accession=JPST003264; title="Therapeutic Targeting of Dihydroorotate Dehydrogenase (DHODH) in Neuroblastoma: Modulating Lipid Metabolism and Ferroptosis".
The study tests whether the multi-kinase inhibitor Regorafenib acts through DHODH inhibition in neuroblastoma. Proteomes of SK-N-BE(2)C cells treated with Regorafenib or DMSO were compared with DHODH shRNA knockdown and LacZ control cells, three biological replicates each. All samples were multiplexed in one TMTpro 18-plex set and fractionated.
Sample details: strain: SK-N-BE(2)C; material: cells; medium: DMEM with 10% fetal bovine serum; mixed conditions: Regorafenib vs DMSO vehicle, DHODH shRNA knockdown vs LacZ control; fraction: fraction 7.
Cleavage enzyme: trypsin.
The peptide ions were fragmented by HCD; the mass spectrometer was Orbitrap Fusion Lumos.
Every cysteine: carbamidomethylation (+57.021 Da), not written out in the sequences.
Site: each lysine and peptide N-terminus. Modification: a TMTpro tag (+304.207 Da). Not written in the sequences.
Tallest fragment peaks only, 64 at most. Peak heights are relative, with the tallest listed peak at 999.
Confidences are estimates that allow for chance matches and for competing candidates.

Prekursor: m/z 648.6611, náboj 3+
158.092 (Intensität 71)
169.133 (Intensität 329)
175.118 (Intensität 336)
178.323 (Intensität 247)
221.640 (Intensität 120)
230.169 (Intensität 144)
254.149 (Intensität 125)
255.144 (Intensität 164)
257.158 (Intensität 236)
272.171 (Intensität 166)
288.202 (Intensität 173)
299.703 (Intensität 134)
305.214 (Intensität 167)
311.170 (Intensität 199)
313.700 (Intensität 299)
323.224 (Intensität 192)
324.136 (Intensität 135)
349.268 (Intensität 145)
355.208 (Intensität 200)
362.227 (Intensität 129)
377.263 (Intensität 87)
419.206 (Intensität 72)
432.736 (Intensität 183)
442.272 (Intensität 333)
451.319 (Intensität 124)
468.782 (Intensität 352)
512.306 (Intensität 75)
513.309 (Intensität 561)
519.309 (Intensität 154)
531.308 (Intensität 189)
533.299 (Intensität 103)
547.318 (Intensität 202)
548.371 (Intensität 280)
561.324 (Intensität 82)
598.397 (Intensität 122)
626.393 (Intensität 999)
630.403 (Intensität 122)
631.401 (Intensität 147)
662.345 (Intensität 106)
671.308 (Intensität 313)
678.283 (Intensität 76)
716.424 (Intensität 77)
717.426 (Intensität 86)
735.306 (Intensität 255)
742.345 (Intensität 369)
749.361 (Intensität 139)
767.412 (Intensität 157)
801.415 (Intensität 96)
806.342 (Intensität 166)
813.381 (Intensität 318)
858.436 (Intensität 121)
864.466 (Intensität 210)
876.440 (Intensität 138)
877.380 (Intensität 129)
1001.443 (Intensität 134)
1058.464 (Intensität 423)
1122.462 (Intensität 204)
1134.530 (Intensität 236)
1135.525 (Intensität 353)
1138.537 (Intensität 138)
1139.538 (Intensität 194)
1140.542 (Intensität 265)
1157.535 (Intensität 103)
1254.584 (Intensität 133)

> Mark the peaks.
175.118 is y1 +R; 272.171 is y2 +P; 419.206 is y3 +M(+15.99); 678.283 is y6 +SGD; 735.306 is y7 +G; 806.342 is y8 +A; 877.380 is y9 +A; 1122.462 is y12 +GGM; 442.272 is b1 +H; 221.640 is b1(2+); 513.309 is b2 +A; 257.158 is b2(2+); 626.393 is b3 +L; 313.700 is b3(2+); 362.227 is b4(2+) +P; 468.782 is b7(2+) +VGG; 158.092 is y1-NH3; 255.144 is y2-NH3; 355.208 is y3-CH4SO; 671.308 is y7-CH4SO; 742.345 is y8-CH4SO; 813.381 is y9-CH4SO; 1001.443 is y11-CH4SO; 1058.464 is y12-CH4SO; 1157.535 is y13-CH4SO; 1254.584 is y14-CH4SO; 598.397 is a3; 254.149 is int. PVG; 311.170 is int. PVGG; 305.214 is cleaved tag

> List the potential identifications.
HALPVGGMAAGSGDM(+15.99)PR (firm, 99%)

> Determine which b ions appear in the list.
b1, b2, b3, b4 and b7.